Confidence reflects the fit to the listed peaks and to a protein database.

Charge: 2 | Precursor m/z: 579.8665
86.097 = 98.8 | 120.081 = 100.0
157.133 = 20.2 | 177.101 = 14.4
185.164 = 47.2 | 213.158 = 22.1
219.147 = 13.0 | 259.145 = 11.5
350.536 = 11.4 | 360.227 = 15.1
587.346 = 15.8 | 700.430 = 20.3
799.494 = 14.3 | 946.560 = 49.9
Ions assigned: 587.346 = y5, 700.430 = y6, 799.494 = y7, 946.560 = y8, 213.158 = b2, 360.227 = b3, 185.164 = a2, 86.097 = Imm-L/I, 120.081 = Imm-F
Sequences that fit:
#1 LVFVIIDALR: 90%
PTMs: none; Share of listed intensity explained: 84%; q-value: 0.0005; From protein: GPI ethanolamine phosphate transferase 2 (LAS21, P40367); Protein positions: 54-63; Protein's organism: Saccharomyces cerevisiae; Residues the ladder does not order: L1-V2, I6-R10

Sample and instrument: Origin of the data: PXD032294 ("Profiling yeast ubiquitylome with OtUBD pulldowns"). The sample analysed here came from Saccharomyces cerevisiae. Sample details: material: whole cell lysate, affinity pulldown eluate; medium: YPD; time: mid-exponential phase. Proteins were proteolysed with trypsin. For these measurements the instrument was Q Exactive.